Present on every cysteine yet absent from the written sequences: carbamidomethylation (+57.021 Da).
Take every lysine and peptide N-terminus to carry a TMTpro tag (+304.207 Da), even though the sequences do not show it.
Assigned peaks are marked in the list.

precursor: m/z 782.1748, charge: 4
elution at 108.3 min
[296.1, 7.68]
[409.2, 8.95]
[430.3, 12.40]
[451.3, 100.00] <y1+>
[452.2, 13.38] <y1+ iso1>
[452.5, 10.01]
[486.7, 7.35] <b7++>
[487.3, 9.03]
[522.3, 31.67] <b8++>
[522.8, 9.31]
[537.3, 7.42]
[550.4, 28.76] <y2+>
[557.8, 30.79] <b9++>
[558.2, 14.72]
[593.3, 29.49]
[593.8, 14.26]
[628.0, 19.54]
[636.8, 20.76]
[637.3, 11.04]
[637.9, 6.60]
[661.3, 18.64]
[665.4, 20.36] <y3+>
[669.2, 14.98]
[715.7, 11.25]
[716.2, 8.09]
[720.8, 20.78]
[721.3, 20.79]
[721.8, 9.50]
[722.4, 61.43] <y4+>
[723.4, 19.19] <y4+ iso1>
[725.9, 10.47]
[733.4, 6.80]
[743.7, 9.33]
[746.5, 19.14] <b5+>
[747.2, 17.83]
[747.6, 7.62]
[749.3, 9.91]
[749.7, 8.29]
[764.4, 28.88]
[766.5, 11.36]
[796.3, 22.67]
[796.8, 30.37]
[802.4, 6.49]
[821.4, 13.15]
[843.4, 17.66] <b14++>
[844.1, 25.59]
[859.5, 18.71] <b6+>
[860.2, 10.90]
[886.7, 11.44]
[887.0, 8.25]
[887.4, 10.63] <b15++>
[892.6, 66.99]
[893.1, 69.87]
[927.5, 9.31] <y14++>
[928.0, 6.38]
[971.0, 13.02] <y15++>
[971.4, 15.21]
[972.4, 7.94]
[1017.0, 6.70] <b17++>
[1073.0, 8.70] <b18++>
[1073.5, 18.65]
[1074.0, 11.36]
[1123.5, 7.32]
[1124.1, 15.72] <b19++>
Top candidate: ASDPALLAAASWNLSCVLTSAGDVK
Chance of being right: 0.90
Chemical formula: C125[13C]14H227N31[15N]4O43S | From protein: Transcriptional regulator (KY5_7255c, A0A291QLD5) | Taxon: Streptomyces formicae | Order not shown by the fragments: A1-A5, W12-L14, C16-V17, S20-A21

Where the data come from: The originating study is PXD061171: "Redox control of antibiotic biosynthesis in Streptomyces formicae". Species: Streptomyces formicae. Recorded for this sample: material: whole-cell biomass; medium: SFM agar; time: 5 days growth. The digestion used trypsin. Spectra were acquired by CID fragmentation; the instrument was Orbitrap Eclipse. Low-resolution MS/MS; allow 0.5 m/z on fragment masses.